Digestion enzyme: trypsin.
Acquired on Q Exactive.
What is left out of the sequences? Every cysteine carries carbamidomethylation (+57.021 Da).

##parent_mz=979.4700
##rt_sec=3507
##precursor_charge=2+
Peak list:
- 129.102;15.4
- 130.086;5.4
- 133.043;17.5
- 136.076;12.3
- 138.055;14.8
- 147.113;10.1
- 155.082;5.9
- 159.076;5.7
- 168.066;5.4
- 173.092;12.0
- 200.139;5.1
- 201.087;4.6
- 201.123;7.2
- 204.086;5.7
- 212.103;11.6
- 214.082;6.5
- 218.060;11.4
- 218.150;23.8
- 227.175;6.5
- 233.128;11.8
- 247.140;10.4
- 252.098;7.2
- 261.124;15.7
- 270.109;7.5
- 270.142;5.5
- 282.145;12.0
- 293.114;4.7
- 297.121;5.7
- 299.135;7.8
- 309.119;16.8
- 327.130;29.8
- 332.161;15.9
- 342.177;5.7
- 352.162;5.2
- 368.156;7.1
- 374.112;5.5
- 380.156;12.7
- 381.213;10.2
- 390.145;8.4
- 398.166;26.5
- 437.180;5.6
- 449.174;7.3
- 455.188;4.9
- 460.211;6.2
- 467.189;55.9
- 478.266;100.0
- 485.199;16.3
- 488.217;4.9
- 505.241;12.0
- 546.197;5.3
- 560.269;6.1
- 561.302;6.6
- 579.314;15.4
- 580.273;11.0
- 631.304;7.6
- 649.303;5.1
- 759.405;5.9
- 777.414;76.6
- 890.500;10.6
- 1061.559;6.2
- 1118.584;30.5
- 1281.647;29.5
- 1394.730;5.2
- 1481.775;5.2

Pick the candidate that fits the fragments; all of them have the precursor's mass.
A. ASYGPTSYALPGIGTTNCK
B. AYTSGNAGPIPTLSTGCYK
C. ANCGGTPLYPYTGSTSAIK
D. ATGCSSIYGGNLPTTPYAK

D, which is ATGCSSIYGGNLPTTPYAK. b and y ions that find a matching peak: 2 for A, 1 for B, 1 for C and 14 for D.

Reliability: 99%
Assigned peaks: 147.113 y1+; 218.150 y2+; 381.213 y3+; 478.266 y4+; 579.314 y5+; 777.414 y7+; 890.500 y8+; 1061.559 y10+; 1118.584 y11+; 1281.647 y12+; 1394.730 y13+; 1481.775 y14+; 173.092 b2+; 390.145 b4+; 129.102 y1-H2O+; 130.086 y1-NH3+; 200.139 y2-H2O+; 201.123 y2-NH3+; 561.302 y5-H2O+; 759.405 y7-H2O+; 155.082 b2-H2O+; 212.103 b3-H2O+; 546.197 b6-H2O+; 159.076 int TG; 218.060 int GC; 233.128 int PY-CO; 261.124 int PY; 332.161 int PYA; 342.177 int GGNL; 560.269 int PTTPY; 631.304 int PTTPYA; 133.043 imm. C(cam); 136.076 imm. Y